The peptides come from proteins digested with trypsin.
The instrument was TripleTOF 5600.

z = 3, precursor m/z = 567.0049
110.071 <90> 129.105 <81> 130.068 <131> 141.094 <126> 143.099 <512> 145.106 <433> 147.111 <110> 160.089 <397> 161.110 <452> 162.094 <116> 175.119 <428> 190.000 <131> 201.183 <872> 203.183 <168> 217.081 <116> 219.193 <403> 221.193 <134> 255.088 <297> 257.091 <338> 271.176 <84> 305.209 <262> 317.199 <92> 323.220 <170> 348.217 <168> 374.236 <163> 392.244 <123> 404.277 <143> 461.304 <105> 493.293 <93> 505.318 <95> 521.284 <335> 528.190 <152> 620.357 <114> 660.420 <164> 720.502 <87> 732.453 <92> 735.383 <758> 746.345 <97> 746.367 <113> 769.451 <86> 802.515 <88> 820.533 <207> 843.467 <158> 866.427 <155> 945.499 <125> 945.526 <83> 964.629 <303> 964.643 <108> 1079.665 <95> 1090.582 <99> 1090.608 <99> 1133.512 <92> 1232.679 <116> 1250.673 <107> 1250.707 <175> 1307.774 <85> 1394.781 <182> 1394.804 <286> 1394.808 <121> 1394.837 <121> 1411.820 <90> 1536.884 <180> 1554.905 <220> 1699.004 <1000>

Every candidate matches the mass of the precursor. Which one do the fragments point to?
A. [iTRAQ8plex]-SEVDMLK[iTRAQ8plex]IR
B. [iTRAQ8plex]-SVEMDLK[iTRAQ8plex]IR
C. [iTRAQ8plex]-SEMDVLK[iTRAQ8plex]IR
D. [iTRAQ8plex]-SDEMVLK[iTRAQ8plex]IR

The answer is A, [iTRAQ8plex]-SEVDMLK[iTRAQ8plex]IR. b and y ions matched: 11 for A, 8 for B, 7 for C and 6 for D.

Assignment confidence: 0.99
What each peak is: 175.119: y1 | 271.176: y2-NH3 | 392.244: b1 | 493.293: a2 | 521.284: b2 | 620.357: b3 | 720.502: y3 | 735.383: b4 | 866.427: b5 | 964.629: y5 | 1079.665: y6 | 1307.774: y8 | 1394.781: b7-NH3 | 1411.820: b7 | 1699.004: parent